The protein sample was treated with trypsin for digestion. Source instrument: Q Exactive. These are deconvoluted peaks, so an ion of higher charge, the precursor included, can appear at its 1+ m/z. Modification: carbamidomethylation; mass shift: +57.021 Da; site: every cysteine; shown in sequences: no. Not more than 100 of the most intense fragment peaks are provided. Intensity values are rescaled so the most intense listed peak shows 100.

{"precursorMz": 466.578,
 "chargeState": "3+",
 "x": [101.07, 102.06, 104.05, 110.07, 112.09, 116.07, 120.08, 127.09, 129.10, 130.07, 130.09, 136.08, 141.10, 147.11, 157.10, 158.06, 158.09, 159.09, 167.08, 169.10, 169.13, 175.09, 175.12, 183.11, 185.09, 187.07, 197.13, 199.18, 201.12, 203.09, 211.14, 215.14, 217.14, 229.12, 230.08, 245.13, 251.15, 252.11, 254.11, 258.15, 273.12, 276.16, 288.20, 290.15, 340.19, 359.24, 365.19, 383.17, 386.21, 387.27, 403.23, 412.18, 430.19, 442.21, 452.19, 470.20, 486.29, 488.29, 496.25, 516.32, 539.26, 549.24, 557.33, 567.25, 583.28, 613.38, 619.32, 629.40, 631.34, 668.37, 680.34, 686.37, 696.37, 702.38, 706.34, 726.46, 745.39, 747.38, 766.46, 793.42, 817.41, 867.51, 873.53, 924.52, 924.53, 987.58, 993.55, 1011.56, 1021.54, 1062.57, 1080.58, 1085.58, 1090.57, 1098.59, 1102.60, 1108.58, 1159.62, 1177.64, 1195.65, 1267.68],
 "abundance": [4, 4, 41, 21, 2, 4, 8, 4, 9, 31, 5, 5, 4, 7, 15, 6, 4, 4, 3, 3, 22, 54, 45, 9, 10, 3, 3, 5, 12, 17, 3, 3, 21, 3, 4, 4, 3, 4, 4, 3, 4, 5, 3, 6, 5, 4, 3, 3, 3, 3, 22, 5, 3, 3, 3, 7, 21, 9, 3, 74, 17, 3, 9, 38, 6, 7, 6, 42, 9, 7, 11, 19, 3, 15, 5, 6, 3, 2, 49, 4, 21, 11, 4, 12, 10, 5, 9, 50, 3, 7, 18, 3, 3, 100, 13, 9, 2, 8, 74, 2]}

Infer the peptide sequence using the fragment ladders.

A neutral mass of 1396.712 Da follows from the precursor at m/z 466.578 with charge 3+.

y series read C-terminus first; origin at water plus a proton (19.018):
y1 175.12: +156.10 = R
y2 290.15: +115.03 = D
y3 403.23: +113.08 = L/I
y4 516.32: +113.09 = L/I
y5 629.40: +113.08 = L/I
y6 766.46: +137.06 = H
y7 867.51: +101.05 = T
y8 924.53: +57.02 = G
y9 1011.56: +87.03 = S
y10 1098.59: +87.03 = S
y11 1195.65: +97.06 = P
Step from the last y ion to MH+: 202.07 = possibly A + M, or D + S

b series, N-terminal end first, starting from the mass of a proton (1.007):
b2 203.09: +202.08 = possibly A + M, or T + T
b ion 1108.58: +905.49 = an unresolved gap
End of the b ladder to MH+ - H2O: 271.13 = possibly D + R

What the steps support is [202.08]PSSGTHLLLDR; they leave the rest open. Leu and Ile weigh the same, so both are written L.

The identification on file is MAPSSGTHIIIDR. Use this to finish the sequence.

202.08 = MA (calculated 202.078)
Peptide mass: 1396.713 Da (calculated).

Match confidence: secure, 99%
Matched peaks:
immonium M 104.05
immonium H 110.07
immonium R-NH3 112.09
int AP-CO 141.10
int PS-CO 157.10
y1-NH3 158.09
int PS-H2O 167.08
int AP 169.10
a2 175.09
y1 175.12
int PS 185.09
int ID-CO 201.12
b2 203.09
int ID 229.12
int HI 251.15
y2-NH3 273.12
y2 290.15
int SGTH 383.17
y3-NH3 386.21
y3 403.23
int PSSGT 430.19
y4 516.32
int PSSGTH 567.25
y5 629.40
y6 766.46
y7 867.51
y8 924.53
y9-H2O 993.55
y9 1011.56
y10-H2O 1080.58
b11-H2O 1090.57
y10 1098.59
b11 1108.58
y11-H2O 1177.64
y11 1195.65